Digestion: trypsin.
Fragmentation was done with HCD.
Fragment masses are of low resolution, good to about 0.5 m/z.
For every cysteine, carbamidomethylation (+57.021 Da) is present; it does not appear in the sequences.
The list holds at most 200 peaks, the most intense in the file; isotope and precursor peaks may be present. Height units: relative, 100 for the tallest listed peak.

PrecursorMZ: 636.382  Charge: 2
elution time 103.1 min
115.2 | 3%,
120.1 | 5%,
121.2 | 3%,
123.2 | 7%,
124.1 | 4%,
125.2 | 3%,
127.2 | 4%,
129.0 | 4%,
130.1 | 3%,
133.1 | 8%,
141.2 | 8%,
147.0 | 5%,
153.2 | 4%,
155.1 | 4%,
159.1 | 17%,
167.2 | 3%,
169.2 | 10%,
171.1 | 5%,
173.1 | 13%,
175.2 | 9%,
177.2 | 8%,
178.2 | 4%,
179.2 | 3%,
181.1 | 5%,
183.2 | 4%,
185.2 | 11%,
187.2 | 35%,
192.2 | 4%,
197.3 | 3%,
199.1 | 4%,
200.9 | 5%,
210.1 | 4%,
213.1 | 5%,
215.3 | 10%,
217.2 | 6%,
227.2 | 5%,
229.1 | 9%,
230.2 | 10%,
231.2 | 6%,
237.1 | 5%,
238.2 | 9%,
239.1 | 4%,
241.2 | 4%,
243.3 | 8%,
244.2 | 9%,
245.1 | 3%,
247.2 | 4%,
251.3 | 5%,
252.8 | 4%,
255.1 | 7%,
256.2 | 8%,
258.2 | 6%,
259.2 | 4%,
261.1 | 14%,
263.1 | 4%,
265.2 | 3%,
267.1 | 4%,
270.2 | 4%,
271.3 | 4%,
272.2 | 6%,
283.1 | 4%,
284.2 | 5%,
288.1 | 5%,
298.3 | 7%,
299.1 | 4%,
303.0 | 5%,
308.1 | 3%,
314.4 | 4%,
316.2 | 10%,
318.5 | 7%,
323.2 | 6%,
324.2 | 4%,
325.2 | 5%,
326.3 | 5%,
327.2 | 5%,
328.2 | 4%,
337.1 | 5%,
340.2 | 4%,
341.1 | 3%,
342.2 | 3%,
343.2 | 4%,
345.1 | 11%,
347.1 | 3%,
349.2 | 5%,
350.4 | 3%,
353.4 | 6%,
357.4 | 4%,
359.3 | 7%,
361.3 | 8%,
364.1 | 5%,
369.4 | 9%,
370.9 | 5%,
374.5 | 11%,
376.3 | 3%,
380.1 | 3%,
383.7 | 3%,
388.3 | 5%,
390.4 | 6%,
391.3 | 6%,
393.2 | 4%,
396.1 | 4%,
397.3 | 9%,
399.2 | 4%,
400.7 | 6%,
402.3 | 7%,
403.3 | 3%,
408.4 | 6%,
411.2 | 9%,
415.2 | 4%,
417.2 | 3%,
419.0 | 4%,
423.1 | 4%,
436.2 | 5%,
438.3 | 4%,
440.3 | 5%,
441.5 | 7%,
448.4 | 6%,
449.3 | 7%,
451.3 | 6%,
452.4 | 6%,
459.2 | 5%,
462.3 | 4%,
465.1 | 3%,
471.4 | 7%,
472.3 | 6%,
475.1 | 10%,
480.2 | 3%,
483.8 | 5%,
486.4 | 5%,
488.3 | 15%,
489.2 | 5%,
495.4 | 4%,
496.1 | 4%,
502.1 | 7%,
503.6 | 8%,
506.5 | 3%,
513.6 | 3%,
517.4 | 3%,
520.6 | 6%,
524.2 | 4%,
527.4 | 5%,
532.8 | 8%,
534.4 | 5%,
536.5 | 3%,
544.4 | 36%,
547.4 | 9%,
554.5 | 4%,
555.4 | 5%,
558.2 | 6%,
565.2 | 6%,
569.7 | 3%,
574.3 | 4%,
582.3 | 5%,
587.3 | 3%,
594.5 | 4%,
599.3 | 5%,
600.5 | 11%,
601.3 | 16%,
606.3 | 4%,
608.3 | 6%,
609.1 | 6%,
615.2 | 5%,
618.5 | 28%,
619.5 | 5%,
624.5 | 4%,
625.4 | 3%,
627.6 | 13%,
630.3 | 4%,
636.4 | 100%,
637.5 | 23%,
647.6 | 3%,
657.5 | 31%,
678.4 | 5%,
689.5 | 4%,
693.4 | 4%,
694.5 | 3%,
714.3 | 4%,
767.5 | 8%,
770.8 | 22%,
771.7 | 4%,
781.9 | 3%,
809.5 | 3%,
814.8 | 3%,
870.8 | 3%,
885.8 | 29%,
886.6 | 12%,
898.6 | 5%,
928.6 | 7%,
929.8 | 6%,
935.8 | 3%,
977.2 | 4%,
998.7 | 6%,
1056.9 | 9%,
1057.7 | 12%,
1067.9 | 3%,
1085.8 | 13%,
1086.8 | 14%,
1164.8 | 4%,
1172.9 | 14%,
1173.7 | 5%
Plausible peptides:
- VSSLDLIGLLNK, 0.99
Molecular formula: C57H102N14O18; Calculated mass: 1270.7497 Da; Share of listed intensity explained: 21%; Backbone bonds with an ion: 9 of 11; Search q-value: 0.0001; Organism: Deinococcus radiodurans; Neutral mass: 1270.749 Da; Residues the ladder does not order: G8-L9, N11-K12
Assignments: a2 = 159.1 | b2-H2O = 169.2 | b2 = 187.2 | y2-H2O = 243.3 | y2 = 261.1 | b4-H2O = 369.4 | y3 = 374.5 | y5 = 544.4 | p-H2O++ = 627.6 | y6 = 657.5 | y7 = 770.8 | y7 M+1 = 771.7 | y8 = 885.8 | y8 M+1 = 886.6 | b9 = 898.6 | y9 = 998.7 | y10 = 1085.8 | y11 = 1172.9 | y11 M+1 = 1173.7